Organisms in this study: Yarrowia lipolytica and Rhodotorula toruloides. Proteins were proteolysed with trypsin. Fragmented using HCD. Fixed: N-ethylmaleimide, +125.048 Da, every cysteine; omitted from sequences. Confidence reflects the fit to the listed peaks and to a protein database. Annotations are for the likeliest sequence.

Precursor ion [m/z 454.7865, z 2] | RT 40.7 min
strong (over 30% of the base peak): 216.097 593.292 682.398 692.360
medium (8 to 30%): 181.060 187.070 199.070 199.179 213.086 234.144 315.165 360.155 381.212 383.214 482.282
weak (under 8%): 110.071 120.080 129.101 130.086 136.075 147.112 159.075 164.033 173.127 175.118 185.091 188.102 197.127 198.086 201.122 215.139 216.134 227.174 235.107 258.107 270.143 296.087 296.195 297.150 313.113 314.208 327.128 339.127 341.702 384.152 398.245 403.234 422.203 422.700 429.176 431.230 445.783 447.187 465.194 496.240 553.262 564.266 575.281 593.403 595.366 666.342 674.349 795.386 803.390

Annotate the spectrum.
* 110.07 = Imm-H
* 175.12 = y1
* 199.18 = a2
* 227.17 = b2
* 296.20 = b3-18
* 314.21 = b3
* 341.70 = y6^2+
* 383.21 = y3
* 398.25 = y7^2+
* 445.78 = precursor-18^2+
* 482.28 = y4
* 595.37 = y5
* 682.40 = y6

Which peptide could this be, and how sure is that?
LLSLVAHR
Confidence: almost certain
Could also be: -

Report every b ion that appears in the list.
b2 and b3.